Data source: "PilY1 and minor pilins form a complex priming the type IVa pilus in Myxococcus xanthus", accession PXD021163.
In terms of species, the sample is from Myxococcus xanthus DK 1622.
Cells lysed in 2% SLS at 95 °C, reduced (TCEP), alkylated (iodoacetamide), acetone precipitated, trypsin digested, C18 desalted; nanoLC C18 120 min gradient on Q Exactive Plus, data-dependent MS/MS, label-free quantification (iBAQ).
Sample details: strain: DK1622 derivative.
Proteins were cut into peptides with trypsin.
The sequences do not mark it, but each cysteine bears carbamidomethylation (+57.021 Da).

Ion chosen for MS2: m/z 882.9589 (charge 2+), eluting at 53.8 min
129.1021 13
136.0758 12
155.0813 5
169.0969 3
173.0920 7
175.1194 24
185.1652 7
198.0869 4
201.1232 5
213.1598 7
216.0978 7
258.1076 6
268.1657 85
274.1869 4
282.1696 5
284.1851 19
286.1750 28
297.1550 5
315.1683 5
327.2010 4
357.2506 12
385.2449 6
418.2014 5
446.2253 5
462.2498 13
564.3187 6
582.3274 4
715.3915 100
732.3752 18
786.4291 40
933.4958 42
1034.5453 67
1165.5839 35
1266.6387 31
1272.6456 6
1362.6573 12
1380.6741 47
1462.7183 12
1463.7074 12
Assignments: y7 = 715.3915 | b3-H2O = 268.1657 | y10 = 1034.5453 | y13 = 1380.6741 | y9 = 933.4958 | y8 = 786.4291 | y11 = 1165.5839 | y12 = 1266.6387 | b3 = 286.1750 | y1 = 175.1194 | y4 = 462.2498 | y13-H2O = 1362.6573 | y14-NH3 = 1462.7183 | a4 = 357.2506 | b2 = 173.0920 | int. LV-CO = 185.1652 | int. LV = 213.1598 | int. NT = 216.0978 | b4 = 385.2449 | b2-H2O = 155.0813 | int. VNT = 315.1683 | int. VNT-H2O = 297.1550 | int. LVN = 327.2010 | b6-H2O = 582.3274 | int. NT-H2O = 198.0869 | y2 = 274.1869 | int. AP = 169.0969
Proposed peptide: ATLVNTMTFAPGVGMVR
Estimated confidence: 99%
Elemental formula: C77H129N21O22S2
Precursor error: -1.7 ppm
Matched intensity: 85%
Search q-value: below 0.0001
Neutral mass: 1763.903 Da